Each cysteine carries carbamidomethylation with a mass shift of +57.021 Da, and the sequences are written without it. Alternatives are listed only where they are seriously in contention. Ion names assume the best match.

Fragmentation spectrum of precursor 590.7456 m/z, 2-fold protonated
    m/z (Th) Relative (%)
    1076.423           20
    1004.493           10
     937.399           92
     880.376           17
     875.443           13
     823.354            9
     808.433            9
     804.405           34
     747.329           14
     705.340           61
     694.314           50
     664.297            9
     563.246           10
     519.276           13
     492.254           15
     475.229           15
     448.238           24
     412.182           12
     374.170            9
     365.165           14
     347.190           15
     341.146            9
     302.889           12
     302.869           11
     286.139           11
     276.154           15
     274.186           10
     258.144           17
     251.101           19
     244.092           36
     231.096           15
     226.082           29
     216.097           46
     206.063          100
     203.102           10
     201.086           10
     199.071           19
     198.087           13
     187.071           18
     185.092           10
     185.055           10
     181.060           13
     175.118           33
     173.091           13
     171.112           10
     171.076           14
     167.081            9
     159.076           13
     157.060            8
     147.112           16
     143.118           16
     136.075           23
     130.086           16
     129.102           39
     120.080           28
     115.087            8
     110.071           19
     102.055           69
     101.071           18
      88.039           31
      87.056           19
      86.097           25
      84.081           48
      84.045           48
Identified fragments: 175.118 (y1 +R), 274.186 (y2 +V), 492.254 (y3 +W(+31.99)), 694.314 (y5 +SD), 823.354 (y6 +E), 412.182 (y6^2), 880.376 (y7 +G), 937.399 (y8 +G), 244.092 (b2 +NE), 475.229 (y3-NH3), 226.082 (b2-H2O), 87.056 (a1), 216.097 (a2), 84.045 (imm. E-H2O), 88.039 (imm. D), 102.055 (imm. E)
Likeliest peptide: NEGGESDW(+31.99)VR
Match confidence: 90%
Mods: dioxidation on W8
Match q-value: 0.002
Neutral mass: 1179.477 Da

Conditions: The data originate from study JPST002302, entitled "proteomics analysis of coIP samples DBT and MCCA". The sample material stems from Mus musculus. Experimental condition: genotype: wild type; treatment: anti-MCCA antibody pull-down. The protease here was trypsin. The measurements used Q Exactive as the mass spectrometer and HCD for fragmentation.